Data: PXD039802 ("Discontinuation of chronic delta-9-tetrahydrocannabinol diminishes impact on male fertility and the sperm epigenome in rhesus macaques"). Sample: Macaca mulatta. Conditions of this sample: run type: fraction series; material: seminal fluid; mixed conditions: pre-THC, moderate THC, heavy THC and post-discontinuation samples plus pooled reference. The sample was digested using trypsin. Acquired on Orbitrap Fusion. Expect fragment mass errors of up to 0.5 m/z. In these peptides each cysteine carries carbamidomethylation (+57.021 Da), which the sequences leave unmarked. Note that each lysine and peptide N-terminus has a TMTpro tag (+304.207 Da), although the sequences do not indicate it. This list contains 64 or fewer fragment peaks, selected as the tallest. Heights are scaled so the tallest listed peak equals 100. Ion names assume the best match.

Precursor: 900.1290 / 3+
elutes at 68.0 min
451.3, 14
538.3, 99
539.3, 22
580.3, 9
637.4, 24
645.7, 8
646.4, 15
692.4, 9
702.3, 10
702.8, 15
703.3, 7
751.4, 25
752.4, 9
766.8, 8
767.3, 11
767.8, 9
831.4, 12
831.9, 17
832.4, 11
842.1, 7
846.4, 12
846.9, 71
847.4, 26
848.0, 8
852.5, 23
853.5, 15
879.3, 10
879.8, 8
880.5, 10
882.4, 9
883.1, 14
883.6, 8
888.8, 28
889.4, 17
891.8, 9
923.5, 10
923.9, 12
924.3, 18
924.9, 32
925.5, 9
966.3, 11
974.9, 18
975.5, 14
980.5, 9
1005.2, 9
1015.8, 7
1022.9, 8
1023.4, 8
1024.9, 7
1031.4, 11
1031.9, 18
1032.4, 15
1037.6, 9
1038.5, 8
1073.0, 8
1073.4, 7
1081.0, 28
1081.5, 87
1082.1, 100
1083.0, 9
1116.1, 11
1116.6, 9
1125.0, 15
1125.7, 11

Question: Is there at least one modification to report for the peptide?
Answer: No, there is none to report.

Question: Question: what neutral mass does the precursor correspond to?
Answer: Using (m/z − 1.00728) × 3, the mass is 2697.365 Da.

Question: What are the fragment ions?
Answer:
y1 451.3
y2 538.3
y3 637.4
y4 751.4
y5 852.5
y6 923.5
y7 1037.6
b9(2+) 702.8
b10(2+) 767.3
b11(2+) 831.9
b13(2+) 923.9
b14(2+) 974.9
b15(2+) 1031.9
b16(2+) 1081.5
y2 13C 539.3
y4 13C 752.4
y5 13C 853.5

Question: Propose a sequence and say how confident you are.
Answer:
- QHVAQFCDIEENATNVSK (prob. 0.99)

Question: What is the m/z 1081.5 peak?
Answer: The m/z 1081.5 peak is b16(2+), meaning the first 16 residues (QHVAQFCDIEENATNV), charge 2+.

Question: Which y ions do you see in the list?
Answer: y1, y2, y3, y4, y5, y6 and y7.